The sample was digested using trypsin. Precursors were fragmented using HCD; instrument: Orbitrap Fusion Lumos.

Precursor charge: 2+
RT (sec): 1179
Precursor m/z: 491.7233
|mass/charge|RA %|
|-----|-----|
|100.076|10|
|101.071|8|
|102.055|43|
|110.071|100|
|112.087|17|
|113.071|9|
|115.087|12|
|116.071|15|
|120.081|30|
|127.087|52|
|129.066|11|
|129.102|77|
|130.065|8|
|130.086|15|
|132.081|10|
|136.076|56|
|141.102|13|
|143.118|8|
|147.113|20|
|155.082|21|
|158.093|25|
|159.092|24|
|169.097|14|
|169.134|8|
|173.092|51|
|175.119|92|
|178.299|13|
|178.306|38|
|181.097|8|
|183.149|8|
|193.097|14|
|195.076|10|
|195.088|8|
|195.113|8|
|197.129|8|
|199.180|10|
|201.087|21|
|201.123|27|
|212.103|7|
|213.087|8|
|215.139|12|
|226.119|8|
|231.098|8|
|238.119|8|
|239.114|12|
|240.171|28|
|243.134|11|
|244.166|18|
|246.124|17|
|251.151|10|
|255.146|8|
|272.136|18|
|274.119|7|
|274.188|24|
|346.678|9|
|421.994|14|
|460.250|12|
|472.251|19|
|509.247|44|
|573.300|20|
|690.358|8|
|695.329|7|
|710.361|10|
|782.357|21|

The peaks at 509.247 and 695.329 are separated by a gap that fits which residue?
With a residue mass of 186.079, tryptophan (W) matches the gap of 186.082.

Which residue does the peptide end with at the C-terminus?
Residue: arginine (R).

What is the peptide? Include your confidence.
AESWGYNR
Reliability: 98%

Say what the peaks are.
102.055	imm(E)
112.087	imm(R-NH3)
136.076	imm(Y)
158.093	y1-NH3
159.092	imm(W)
173.092	a2
175.119	y1
201.087	b2
272.136	y2-NH3
509.247	y4
695.329	y5
782.357	y6

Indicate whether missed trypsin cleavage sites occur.
None were missed.

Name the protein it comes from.
Uncharacterized protein (O3P69_018791, A0AAW0SSU9), residues 169 to 176.